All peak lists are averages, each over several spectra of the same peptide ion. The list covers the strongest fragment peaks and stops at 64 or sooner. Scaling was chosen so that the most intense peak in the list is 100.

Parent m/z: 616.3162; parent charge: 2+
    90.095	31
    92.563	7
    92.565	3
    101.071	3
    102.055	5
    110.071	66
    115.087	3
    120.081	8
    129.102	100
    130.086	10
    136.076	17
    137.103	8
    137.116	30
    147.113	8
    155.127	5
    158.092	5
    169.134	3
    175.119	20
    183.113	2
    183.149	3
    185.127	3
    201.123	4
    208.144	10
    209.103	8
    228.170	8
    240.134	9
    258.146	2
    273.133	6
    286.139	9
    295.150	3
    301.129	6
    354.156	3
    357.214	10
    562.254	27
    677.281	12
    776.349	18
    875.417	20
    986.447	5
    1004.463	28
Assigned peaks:
102.06,E immonium
110.07,H immonium
120.08,F immonium
158.09,y1-NH3
175.12,y1
228.17,b2
240.13,internal KE-H2O
258.15,internal KE
295.15,y2-NH3
357.21,b3
562.25,y4
677.28,y5
776.35,y6
875.42,y7
986.45,y8-H2O
1004.46,y8
Peptide: VKEVVDFCHR (confidence 0.99)
Mods: none | Elemental formula: C54H86N16O15S | Theoretical neutral mass: 1230.6179 Da | Explained intensity: 47% | Stretches of unproven order: V1-K2, F7-H9

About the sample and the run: The sample was prepared from Escherichia coli. Fragmentation | HCD.